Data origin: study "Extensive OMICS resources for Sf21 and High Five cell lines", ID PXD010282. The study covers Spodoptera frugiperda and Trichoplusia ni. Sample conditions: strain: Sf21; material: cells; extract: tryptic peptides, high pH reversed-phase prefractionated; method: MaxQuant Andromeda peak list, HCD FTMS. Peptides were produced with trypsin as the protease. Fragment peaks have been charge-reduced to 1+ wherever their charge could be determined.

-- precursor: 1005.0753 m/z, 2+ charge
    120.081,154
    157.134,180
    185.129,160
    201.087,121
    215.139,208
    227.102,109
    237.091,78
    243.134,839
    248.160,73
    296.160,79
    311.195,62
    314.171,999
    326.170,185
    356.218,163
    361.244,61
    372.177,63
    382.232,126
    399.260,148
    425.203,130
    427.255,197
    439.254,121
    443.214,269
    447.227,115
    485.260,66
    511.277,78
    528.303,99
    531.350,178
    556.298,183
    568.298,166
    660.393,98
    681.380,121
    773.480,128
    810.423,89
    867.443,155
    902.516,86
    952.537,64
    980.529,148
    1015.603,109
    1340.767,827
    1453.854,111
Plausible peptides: {"LEAIELPEVLELEGLLTK": "firm"}
Share of listed intensity explained: 84%; Backbone bonds with an ion: 12 of 17; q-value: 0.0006; Measured neutral mass: 2008.136 Da; Residues whose order the peaks leave open: L1-E2, P7-V9, G14-L15, T17-K18
Peak assignments: AI-CO internal at 157.134, AI internal at 185.129, EA internal at 201.087, a2 at 215.139, PE internal at 227.102, b2 at 243.134, y2 at 248.160, b3-H2O at 296.160, b3 at 314.171, PEV internal at 326.170, IEL internal at 356.218, y3 at 361.244, ELE internal at 372.177, a4 at 399.260, b4 at 427.255, LPEV internal at 439.254, EAIE internal at 443.214, LELE internal at 485.260, a5 at 528.303, y5 at 531.350, b5 at 556.298, PEVLE internal at 568.298, y6 at 660.393, PEVLEL internal at 681.380, y7 at 773.480, y8 at 902.516, y9 at 1015.603, y12 at 1340.767, y13 at 1453.854